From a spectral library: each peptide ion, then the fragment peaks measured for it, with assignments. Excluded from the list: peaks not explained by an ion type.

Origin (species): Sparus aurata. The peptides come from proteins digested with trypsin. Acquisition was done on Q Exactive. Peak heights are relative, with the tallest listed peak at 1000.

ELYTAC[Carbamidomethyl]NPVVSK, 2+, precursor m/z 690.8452
1) 136.075;1000 [immonium Y]
2) 215.138;686 [a2]
3) 234.144;436 [y2]
4) 243.133;250 [b2]
5) 333.211;450 [y3]
6) 529.332;490 [y5]
7) 803.409;280 [y7]
8) 874.442;623 [y8]
P(correct): 99%

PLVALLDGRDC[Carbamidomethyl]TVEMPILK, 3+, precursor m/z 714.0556
1) 147.112;206 [y1]
2) 157.132;27 [int(AL-28)]
3) 171.111;50 [int(VA)]
4) 183.148;1000 [a2]
5) 185.127;27 [int(AL)]
6) 185.163;51 [int(LV-28)]
7) 187.143;45 [y3^2]
8) 199.179;35 [int(LL-28)]
9) 201.122;41 [int(TV)]
10) 211.142;901 [b2]
11) 213.158;39 [int(LV)]
12) 227.174;23 [int(LL)]
13) 229.116;36 [int(LD)]
14) 242.184;43 [y2-18]
15) 260.195;301 [y2]
16) 284.194;59 [int(LVA)]
17) 310.210;248 [b3]
18) 324.225;71 [int(PIL)]
19) 342.181;38 [int(MPI)]
20) 353.251;48 [a4]
21) 381.246;176 [b4]
22) 466.335;36 [a5]
23) 470.330;326 [y4]
24) 494.330;61 [b5]
25) 601.370;84 [y5]
26) 709.854;184 [y12^2]
27) 730.412;39 [y6]
28) 767.366;85 [y13^2]
29) 770.389;73 [b14^2]
30) 823.908;157 [y14^2]
31) 880.450;150 [y15^2]
32) 915.969;350 [y16^2]
33) 965.502;380 [y17^2]
34) 1022.044;112 [y18^2]
35) 1642.810;27 [a15]
36) 1670.811;48 [b15]
P(correct): 99%

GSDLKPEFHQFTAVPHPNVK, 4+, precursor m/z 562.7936
1) 171.112;260 [int(AV)]
2) 197.127;55 [int(VP)]
3) 199.107;42 [int(PE-28)]
4) 201.123;108 [int(DL-28)]
5) 207.123;132 [int(PH-28)]
6) 212.102;299 [int(PN)]
7) 227.102;113 [int(PE)]
8) 229.117;51 [int(DL)]
9) 235.118;292 [int(PH)]
10) 242.076;207 [b3-18]
11) 242.185;51 [int(LK)]
12) 246.180;126 [y2]
13) 260.086;225 [b3]
14) 266.123;38 [int(HQ)]
15) 285.133;48 [int(FH)]
16) 297.670;85 [y5^2]
17) 311.170;194 [int(PNV)]
18) 343.196;44 [y3-17]
19) 345.175;107 [a4]
20) 346.195;190 [y6^2]
21) 360.222;165 [y3]
22) 373.170;91 [b4]
23) 457.275;1000 [y4]
24) 502.264;48 [int(KPEF)]
25) 511.227;42 [int(PEFH)]
26) 545.279;47 [int(PHPNV)]
27) 570.274;169 [b10^2]
28) 594.333;89 [y5]
29) 639.288;70 [int(PEFHQ)]
30) 643.807;106 [b11^2]
31) 685.327;178 [b12-18^2]
32) 691.385;506 [y6]
33) 694.333;92 [b12^2]
34) 720.846;113 [b13-18^2]
35) 727.359;58 [b7]
36) 729.852;175 [b13^2]
37) 779.387;42 [b14^2]
38) 779.888;56 [b14^2+i]
39) 780.388;59 [b14^2+2i]
40) 786.357;46 [int(PEFHQF)]
41) 861.491;50 [y8]
42) 874.428;144 [b8]
43) 962.539;41 [y9]
44) 1011.485;82 [b9]
P(correct): 99%

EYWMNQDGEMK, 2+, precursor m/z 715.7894
1) 101.071;214 [immonium Q]
2) 102.055;206 [a1]
3) 104.052;87 [immonium M]
4) 129.101;442 [y1-18]
5) 130.086;154 [y1-17]
6) 136.075;448 [immonium Y]
7) 147.112;356 [y1]
8) 159.091;1000 [immonium W]
9) 265.116;459 [a2]
10) 278.151;206 [y2]
11) 293.111;117 [b2]
12) 461.178;208 [b3-18]
13) 464.214;250 [y4]
14) 579.240;119 [y5]
15) 689.291;60 [y6-18]
16) 707.293;70 [y6]
17) 804.312;83 [y7-17]
18) 821.340;369 [y7]
19) 952.380;448 [y8]
20) 1138.451;187 [y9]
P(correct): 99%

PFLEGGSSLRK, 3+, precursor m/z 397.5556
1) 84.044;111 [immonium E-18]
2) 84.081;344 [immonium K-17]
3) 86.096;1000 [immonium L/I]
4) 102.055;135 [immonium E]
5) 112.086;38 [immonium R-17]
6) 120.080;934 [immonium F]
7) 129.101;408 [y1-18]
8) 130.085;367 [y1-17]
9) 147.112;819 [y1]
10) 217.132;450 [a2]
11) 245.127;217 [b2]
12) 252.167;87 [y4^2]
13) 295.683;79 [y5^2]
14) 303.212;57 [y2]
15) 324.193;33 [y6^2]
16) 352.703;84 [y7^2]
17) 358.210;87 [b3]
18) 408.219;144 [y8-18^2]
19) 416.295;108 [y3]
20) 417.224;90 [y8^2]
21) 473.766;83 [y9^2]
22) 487.252;43 [b4]
23) 503.326;208 [y4]
24) 547.299;38 [y10^2]
25) 590.358;85 [y5]
26) 647.379;66 [y6]
27) 686.388;42 [y7-18]
28) 704.400;364 [y7]
29) 815.431;93 [y8-18]
30) 833.441;307 [y8]
P(correct): 99%